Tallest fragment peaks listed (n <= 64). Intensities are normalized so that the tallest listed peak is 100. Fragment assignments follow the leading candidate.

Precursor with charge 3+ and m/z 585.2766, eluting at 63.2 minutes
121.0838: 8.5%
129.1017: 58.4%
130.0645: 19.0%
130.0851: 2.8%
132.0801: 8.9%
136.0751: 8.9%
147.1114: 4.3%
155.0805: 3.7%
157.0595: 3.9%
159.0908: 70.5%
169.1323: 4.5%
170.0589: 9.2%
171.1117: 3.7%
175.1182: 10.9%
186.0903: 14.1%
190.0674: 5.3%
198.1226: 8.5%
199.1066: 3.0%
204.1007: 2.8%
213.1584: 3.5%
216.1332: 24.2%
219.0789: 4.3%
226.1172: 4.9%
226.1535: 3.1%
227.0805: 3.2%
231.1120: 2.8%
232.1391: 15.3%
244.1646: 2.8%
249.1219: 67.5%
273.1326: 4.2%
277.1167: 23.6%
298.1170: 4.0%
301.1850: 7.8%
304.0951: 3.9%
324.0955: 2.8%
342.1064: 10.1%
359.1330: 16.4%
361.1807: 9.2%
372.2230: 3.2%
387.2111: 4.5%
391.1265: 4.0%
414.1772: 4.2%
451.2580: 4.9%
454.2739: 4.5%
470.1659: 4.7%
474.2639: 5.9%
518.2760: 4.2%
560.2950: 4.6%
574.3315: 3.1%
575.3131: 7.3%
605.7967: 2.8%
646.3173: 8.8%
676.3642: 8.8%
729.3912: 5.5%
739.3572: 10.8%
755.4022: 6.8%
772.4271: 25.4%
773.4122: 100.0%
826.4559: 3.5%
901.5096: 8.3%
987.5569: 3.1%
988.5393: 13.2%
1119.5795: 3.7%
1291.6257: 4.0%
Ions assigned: 159.0908: W immonium; 171.1117: int. PT-CO; 175.1182: y1; 198.1226: int. SK-H2O; 199.1066: int. PT; 216.1332: int. SK; 219.0789: int. MS; 226.1535: int. KP; 232.1391: y2; 249.1219: a2; 277.1167: b2; 304.0951: int. GDM; 359.1330: int. WGD; 361.1807: y3; 387.2111: y7++; 391.1265: int. GDMS; 451.2580: y8++; 474.2639: y4; 560.2950: y10++; 575.3131: y5; 646.3173: y12++; 676.3642: y6; 739.3572: y13++; 755.4022: y7-H2O; 773.4122: y7; 901.5096: y8; 988.5393: y9; 1119.5795: y10; 1291.6257: y12
Ranking:
1. FEWGDMSKPTTLQ[Deamidated]GR, very high, 99%
PTMs: deamidation on Q13 | Bond coverage: 12 of 14 | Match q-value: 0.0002 | Protein: Uncharacterized protein (NITMOv2_4475, A0A0K2GIZ3) | Residues: 34-48 | Organism: Nitrospira moscoviensis | Observed mass: 1752.808 Da

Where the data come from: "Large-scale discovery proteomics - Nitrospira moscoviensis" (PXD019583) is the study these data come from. Sample origin: Nitrospira moscoviensis. Sample details: run type: fraction series; strain: M-1; genome: NZ_CP011801.1; material: cells; medium: NOB mineral salts medium with nitrite; setting: membrane bioreactor, steady state; extract: soluble protein fraction, high pH reversed-phase fractionated; fraction: high pH fraction 6. Digestion enzyme: trypsin. Acquisition instrument: Q Exactive.